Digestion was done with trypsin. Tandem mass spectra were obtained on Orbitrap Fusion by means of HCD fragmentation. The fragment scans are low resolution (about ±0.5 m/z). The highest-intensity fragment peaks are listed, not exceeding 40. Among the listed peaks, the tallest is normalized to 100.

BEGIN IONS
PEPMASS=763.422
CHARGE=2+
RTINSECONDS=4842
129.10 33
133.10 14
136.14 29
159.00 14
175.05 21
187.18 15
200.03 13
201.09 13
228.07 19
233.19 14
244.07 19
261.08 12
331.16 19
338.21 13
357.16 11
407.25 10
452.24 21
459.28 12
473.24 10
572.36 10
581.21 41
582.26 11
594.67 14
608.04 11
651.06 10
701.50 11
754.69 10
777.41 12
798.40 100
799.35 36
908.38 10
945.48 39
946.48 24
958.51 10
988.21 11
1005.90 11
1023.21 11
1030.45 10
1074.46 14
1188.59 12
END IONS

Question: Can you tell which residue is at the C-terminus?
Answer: Arginine [R].

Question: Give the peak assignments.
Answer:
y1	175.05
y3	331.16
y4	459.28
y5	572.36
y6	701.50
y7	798.40
y8	945.48
y8²⁺	473.24
y9	1074.46
y10	1188.59
y10²⁺	594.67
b3	338.21
b4	452.24
b5	581.21
p-H2O²⁺	754.69
b5 M+1	582.26
y7 M+1	799.35
y8 M+1	946.48

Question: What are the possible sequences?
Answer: [Gln->pyro-Glu]-QLLNEFPELKGVR (high)

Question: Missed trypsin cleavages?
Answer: The chain stayed uncut after K10, which makes 1.

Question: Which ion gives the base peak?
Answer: Ion: y7. m/z: 798.40. Corresponds to the last 7 residues (PELKGVR), charge 1+.

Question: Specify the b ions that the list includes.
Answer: b3, b4 and b5.